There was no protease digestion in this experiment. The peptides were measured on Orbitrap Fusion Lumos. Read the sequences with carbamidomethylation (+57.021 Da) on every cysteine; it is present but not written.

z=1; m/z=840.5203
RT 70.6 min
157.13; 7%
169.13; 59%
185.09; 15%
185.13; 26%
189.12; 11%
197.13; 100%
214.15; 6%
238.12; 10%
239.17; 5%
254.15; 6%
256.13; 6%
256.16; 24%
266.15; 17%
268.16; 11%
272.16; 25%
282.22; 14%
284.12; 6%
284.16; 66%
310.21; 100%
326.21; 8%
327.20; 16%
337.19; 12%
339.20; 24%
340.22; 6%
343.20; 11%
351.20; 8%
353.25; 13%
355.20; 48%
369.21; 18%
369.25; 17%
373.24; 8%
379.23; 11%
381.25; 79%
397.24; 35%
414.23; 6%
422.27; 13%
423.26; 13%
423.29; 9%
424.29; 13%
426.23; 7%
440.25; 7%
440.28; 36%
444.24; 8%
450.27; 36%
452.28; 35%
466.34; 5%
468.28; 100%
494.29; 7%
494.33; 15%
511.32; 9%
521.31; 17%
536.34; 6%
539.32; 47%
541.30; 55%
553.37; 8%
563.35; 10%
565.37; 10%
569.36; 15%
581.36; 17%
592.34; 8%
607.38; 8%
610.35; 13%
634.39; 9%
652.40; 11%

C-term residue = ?
It is valine (V).

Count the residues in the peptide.
9 residues long.

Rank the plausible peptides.
IASPVIAAV, 99%

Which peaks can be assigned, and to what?
m/z 189.12: y2 +AV
m/z 373.24: y4 +IA
m/z 569.36: y6 +PV
m/z 185.13: b2 +IA
m/z 272.16: b3 +S
m/z 369.21: b4 +P
m/z 468.28: b5 +V
m/z 581.36: b6 +I
m/z 652.40: b7 +A
m/z 351.20: b4-H2O
m/z 450.27: b5-H2O
m/z 563.35: b6-H2O
m/z 634.39: b7-H2O
m/z 157.13: a2
m/z 440.28: a5
m/z 553.37: a6
m/z 238.12: internal-ASP-H2O
m/z 256.13: internal-ASP
m/z 256.16: internal-IAA
m/z 266.15: internal-SPV-H2O
m/z 284.16: internal-SPV
m/z 310.21: internal-PVI
m/z 355.20: internal-ASPV
m/z 381.25: internal-PVIA
m/z 397.24: internal-SPVI
m/z 452.28: internal-PVIAA

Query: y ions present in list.
y2, y4 and y6.

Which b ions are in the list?
b2, b3, b4, b5, b6 and b7.